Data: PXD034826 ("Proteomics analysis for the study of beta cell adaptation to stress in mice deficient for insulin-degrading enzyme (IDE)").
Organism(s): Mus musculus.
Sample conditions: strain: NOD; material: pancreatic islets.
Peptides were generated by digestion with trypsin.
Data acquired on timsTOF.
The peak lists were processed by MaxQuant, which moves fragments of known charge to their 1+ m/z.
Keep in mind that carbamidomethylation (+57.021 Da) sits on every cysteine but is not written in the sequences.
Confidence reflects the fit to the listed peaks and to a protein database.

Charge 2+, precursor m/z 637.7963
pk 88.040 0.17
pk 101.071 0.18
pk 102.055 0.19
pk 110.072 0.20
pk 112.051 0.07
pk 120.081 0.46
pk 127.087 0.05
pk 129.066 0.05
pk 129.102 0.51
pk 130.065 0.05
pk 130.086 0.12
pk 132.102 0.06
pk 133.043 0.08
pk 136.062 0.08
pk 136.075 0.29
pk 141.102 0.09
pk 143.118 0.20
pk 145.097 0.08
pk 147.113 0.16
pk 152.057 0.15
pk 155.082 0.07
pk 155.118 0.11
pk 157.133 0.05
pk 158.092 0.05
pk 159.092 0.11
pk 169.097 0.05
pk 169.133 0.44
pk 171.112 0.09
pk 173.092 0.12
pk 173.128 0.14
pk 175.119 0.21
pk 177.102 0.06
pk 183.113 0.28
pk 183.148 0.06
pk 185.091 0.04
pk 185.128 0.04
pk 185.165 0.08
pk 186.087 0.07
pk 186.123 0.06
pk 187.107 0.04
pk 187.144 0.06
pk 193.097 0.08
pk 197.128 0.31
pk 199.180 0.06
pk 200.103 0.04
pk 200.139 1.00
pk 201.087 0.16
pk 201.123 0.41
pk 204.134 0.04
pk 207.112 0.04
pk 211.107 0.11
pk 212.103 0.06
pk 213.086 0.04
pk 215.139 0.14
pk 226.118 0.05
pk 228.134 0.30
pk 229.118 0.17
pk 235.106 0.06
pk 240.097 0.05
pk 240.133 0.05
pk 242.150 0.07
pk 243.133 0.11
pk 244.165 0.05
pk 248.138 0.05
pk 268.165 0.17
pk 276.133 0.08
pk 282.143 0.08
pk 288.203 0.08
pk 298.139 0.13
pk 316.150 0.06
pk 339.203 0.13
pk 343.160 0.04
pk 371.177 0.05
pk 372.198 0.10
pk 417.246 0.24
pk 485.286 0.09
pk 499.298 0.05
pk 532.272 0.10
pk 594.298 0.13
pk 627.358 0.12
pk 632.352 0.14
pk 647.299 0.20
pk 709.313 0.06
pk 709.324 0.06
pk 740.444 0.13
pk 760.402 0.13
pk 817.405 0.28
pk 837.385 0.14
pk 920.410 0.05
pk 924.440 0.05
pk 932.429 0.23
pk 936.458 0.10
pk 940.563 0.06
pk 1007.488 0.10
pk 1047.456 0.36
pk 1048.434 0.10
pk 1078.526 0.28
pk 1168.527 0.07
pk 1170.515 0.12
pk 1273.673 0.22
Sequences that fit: {"NLDDGIDDERL": "firm, 99%"}
Modified residues: none; Bonds covered: 8 of 10; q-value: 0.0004; Measured neutral mass: 1273.578 Da; Cleavage: one end was not made by the enzyme
Peak identities: 88.040 -> D immonium, 102.055 -> E immonium, 132.102 -> y1, 200.139 -> a2, 211.107 -> b2-NH3, 228.134 -> b2, 288.203 -> y2, 343.160 -> b3, 417.246 -> y3, 532.272 -> y4, 647.299 -> y5, 817.405 -> y7, 932.429 -> y8, 1047.456 -> y9